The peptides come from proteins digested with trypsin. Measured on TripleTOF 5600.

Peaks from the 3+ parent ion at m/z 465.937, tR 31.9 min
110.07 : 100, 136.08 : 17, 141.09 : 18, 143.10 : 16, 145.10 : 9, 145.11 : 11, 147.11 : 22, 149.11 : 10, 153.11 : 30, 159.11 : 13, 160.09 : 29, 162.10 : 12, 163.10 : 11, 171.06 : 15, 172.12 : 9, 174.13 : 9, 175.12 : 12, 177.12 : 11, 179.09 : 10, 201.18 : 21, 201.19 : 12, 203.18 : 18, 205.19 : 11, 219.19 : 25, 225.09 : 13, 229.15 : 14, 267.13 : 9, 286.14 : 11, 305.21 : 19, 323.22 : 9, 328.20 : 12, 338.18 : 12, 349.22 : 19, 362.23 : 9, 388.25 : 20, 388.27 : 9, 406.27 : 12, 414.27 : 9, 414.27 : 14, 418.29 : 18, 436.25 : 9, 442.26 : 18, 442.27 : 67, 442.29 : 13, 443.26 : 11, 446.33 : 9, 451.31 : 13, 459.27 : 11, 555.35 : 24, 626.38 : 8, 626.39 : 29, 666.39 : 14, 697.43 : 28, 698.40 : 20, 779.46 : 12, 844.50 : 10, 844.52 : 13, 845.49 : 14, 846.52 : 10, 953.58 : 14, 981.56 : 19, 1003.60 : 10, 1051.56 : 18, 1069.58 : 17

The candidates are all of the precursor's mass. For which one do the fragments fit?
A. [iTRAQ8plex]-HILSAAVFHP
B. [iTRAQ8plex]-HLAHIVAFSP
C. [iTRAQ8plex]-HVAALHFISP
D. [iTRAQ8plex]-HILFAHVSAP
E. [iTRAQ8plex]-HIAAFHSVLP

The answer is E. The b and y ions that match come to 2 for A, 3 for B, 1 for C, 2 for D and 8 for E.

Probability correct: 99%
Peaks accounted for:
- Imm-H, 110.07
- y2, 229.15
- intact tag, 305.21
- b4++, 349.22
- a1, 414.27
- b1, 442.27
- b2, 555.35
- b3, 626.39
- b4, 697.43
- b5, 844.50
- b6, 981.56